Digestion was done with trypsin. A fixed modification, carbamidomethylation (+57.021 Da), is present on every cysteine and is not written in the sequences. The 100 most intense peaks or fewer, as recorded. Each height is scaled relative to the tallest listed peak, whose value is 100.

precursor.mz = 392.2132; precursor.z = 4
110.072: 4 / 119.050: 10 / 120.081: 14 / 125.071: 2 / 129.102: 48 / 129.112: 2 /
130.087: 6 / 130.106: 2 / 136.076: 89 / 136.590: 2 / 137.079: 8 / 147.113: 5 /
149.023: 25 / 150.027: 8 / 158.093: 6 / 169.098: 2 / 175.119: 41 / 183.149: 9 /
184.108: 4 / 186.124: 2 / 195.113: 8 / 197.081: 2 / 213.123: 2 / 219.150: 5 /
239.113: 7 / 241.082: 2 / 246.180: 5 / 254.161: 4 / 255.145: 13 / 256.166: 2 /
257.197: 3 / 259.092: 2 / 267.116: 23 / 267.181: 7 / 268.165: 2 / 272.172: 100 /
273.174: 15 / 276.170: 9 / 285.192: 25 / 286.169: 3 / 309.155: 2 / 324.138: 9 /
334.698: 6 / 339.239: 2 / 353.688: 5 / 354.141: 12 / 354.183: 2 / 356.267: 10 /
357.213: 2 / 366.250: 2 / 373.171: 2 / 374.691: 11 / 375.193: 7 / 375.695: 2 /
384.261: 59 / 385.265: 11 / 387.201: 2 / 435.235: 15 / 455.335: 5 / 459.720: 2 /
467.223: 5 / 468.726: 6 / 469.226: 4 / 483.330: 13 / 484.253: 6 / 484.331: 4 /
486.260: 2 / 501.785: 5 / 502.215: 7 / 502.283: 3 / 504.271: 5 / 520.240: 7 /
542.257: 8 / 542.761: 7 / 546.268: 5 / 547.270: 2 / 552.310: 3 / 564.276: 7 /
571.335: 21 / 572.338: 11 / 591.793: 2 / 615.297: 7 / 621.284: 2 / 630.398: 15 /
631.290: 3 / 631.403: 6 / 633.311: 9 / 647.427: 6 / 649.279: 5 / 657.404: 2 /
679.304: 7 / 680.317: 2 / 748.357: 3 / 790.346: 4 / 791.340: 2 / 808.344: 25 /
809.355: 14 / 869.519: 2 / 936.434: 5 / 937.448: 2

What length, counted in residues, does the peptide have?
A total of 13 residues.

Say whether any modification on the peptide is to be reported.
No, there is none to report.

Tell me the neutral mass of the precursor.
Result 1564.824 Da; calc: (m/z − 1.00728) × 4.

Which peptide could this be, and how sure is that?
KGVVVFKEDEYPR (prob. 0.99)

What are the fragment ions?
y2: 272.172
imm(Y): 136.076
b4: 384.261
y1: 175.119
y6: 808.344
b3: 285.192
y2 M+1: 273.174
b6: 630.398
y3: 435.235
imm(F): 120.081
y2-NH3: 255.145
b5: 483.330
b4 M+1: 385.265
a4: 356.267
internal FK: 276.170
imm(Y) M+1: 137.079
y8++: 542.257
internal KEDE: 502.215
y4: 564.276
internal FKED: 520.240
y8++ M+1: 542.761
y5: 679.304
b3-H2O: 267.181
b6 M+1: 631.403
y1-NH3: 158.093
y7++: 468.726
y4-H2O: 546.268
b9++: 501.785
y7: 936.434
a5: 455.335
y7++ M+1: 469.226
y2-H2O: 254.161
b5 M+1: 484.331
b9++ M+1: 502.283
a3: 257.197
internal GVV: 256.166
y9++: 591.793
internal KED: 373.171
b3-NH3: 268.165
y7-H2O++: 459.720
b2: 186.124
b2-NH3: 169.098
imm(R): 129.112
y4-H2O M+1: 547.270
b4-H2O: 366.250
b8-H2O: 869.519
y2++: 136.590

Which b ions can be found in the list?
b2, b3, b4, b5, b6 and b9.

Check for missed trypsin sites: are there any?
The missed-cleavage count is 2, with no cut after K1 and K7.

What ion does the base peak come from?
m/z 272.172 is labelled y2, which refers to the last 2 residues (PR), charge 1+.

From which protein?
Acetyl-CoA acetyltransferase (AM496_06890, A0ABD4B4R1, Helicobacter pylori), residues 208 to 220 (other genes whose proteins hold it: 32).